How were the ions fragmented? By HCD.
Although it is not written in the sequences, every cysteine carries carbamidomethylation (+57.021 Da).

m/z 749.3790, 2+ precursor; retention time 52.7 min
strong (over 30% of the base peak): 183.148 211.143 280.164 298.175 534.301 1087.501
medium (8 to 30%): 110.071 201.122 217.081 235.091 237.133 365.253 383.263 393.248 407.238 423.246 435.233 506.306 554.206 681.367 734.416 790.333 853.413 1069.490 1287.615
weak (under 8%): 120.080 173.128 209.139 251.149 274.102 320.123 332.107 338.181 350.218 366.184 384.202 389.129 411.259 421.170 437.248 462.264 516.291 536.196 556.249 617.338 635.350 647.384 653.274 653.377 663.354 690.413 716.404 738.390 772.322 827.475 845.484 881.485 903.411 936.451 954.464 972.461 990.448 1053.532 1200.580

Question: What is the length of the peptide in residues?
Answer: 14 residues long.

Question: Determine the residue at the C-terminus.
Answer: The residue is aspartate (D).

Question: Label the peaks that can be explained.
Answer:
m/z 235.091: y2 +TD
m/z 554.206: y5 +FGD
m/z 653.274: y6 +V
m/z 790.333: y7 +H
m/z 903.411: y8 +L
m/z 990.448: y9 +S
m/z 1087.501: y10 +P
m/z 1200.580: y11 +L
m/z 1287.615: y12 +S
m/z 211.143: b2 +PL
m/z 298.175: b3 +S
m/z 411.259: b4 +L
m/z 845.484: b8
m/z 423.246: b8++
m/z 217.081: y2-H2O
m/z 332.107: y3-H2O
m/z 389.129: y4-H2O
m/z 536.196: y5-H2O
m/z 772.322: y7-H2O
m/z 1069.490: y10-H2O
m/z 280.164: b3-H2O
m/z 393.248: b4-H2O
m/z 690.413: b7-H2O
m/z 827.475: b8-H2O
m/z 183.148: a2
m/z 383.263: a4
m/z 173.128: int LS-CO
m/z 201.122: int LS
m/z 209.139: int HV-CO
m/z 237.133: int HV
m/z 251.149: int LH
m/z 274.102: int GDT
m/z 320.123: int FGD
m/z 338.181: int SLH
m/z 350.218: int LHV
m/z 384.202: int HVF
m/z 421.170: int FGDT
m/z 435.233: int PSLH
m/z 437.248: int SLHV
m/z 534.301: int PSLHV
m/z 681.367: int PSLHVF
m/z 110.071: imm(H)
m/z 120.080: imm(F)

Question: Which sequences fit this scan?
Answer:
* PLSLPSLHVFGDTD, 99%

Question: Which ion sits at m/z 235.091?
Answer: m/z 235.091, ion y2, the last 2 residues (TD), charge 1+.

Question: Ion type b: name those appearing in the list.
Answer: b2, b3, b4 and b8.